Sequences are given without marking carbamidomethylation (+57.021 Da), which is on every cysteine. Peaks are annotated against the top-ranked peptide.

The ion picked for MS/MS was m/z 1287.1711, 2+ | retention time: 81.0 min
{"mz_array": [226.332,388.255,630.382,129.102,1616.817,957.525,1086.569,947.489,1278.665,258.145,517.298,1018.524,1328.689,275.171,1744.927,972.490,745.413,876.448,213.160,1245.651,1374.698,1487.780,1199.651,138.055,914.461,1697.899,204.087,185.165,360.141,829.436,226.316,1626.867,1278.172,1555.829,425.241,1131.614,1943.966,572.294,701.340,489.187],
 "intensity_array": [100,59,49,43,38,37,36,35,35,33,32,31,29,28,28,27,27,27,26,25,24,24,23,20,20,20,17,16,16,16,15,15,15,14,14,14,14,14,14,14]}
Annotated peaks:
129.102 y1-H2O
185.165 a2
213.160 b2
258.145 y2-NH3
275.171 y2
360.141 internal TEE
388.255 y3
425.241 b4-H2O
489.187 internal TEEE
517.298 y4
572.294 b5
630.382 y5
701.340 b6
745.413 y6
829.436 b7
876.448 y7
947.489 y8
957.525 b8
972.490 b17^2
1018.524 y9
1086.569 b9
1131.614 y10
1199.651 b10
1245.651 y11
1278.172 precursor-H2O^2
1278.665 precursor-NH3^2
1328.689 b11
1374.698 y12
1487.780 y13
1555.829 b13
1616.817 y14
1626.867 b14
1697.899 b15
1744.927 y15
1943.966 b17
Possible peptides: {"VLTEEEKKELENLAAMDLELQK": "99%"}
Theoretical neutral mass: 2572.3306 Da; Precursor mass error: -1.1 ppm; Explained intensity: 84%; Cleavages seen: 17 of 21; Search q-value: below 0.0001; Protein: Secretogranin-1 (Chgb, O35314); Residues: 645-666; Observed mass: 2572.328 Da

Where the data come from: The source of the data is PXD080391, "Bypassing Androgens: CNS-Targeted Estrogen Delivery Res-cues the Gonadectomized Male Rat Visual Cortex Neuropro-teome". This sample is of Rattus norvegicus origin. Experimental condition: strain: Brown Norway; material: visual cortex. Digested with trypsin. Measurements were performed with Orbitrap Exploris 480 as the instrument.